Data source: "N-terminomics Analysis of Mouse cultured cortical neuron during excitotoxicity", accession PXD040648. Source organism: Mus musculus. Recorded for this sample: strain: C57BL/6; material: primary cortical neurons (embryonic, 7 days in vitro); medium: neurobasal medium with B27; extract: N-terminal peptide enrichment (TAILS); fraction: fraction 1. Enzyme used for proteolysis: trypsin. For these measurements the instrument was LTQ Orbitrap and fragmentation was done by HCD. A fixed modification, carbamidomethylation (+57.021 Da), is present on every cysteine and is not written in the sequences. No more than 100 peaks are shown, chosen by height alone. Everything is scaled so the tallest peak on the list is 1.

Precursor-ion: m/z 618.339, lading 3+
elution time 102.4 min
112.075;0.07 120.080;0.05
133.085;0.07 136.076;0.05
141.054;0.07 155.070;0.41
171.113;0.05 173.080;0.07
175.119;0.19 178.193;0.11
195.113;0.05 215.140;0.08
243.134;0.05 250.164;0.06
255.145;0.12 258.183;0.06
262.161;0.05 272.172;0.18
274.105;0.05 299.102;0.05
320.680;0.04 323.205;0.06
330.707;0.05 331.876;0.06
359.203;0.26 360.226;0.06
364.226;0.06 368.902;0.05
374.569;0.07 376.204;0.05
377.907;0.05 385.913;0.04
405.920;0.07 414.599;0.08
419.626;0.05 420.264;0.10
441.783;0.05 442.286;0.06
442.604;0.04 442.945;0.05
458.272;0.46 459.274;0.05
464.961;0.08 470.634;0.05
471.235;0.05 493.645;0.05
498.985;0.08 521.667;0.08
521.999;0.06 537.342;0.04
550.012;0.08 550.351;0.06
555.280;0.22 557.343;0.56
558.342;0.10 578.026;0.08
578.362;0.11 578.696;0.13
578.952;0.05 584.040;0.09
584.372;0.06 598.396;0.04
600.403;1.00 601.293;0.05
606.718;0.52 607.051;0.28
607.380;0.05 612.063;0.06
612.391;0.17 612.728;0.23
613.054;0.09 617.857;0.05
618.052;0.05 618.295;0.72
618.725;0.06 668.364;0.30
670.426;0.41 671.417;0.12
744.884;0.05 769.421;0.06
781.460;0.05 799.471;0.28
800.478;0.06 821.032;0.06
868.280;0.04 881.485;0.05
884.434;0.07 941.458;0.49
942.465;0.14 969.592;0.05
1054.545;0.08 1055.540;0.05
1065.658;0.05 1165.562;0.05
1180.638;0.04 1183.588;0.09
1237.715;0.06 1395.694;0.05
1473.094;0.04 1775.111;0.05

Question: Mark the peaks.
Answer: 175.119 y1 +R, 272.172 y2 +P, 359.203 y3 +S, 458.272 y4 +V, 557.343 y5 +V, 670.426 y6 +I, 799.471 y7 +E, 969.592 y9 +GL, 555.280 b5, 668.364 b6 +I, 769.421 b7 +T, 884.434 b8 +D, 941.458 b9 +G, 1054.545 b10 +L, 1183.588 b11 +E, 255.145 y2-NH3, 781.460 y7-H2O, 1165.562 b11-H2O, 274.105 internal TDG, 459.274 y4 isotope, 558.342 y5 isotope, 800.478 y7 isotope, 942.465 b9 isotope, 1055.540 b10 isotope

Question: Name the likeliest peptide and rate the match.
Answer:
1. [+28.0313]-TPQEAITDGLEIVVSPR | 0.90

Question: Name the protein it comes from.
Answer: E3 ubiquitin-protein ligase RING2 (Rnf2, Q9CQJ4), residues 27 to 43.

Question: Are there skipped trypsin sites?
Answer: None were missed.

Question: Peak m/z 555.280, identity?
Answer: The signal at m/z 555.280 corresponds to b5, namely the first 5 residues (TPQEA), charge 1+.

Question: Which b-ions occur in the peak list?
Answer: b5, b6, b7, b8, b9, b10 and b11.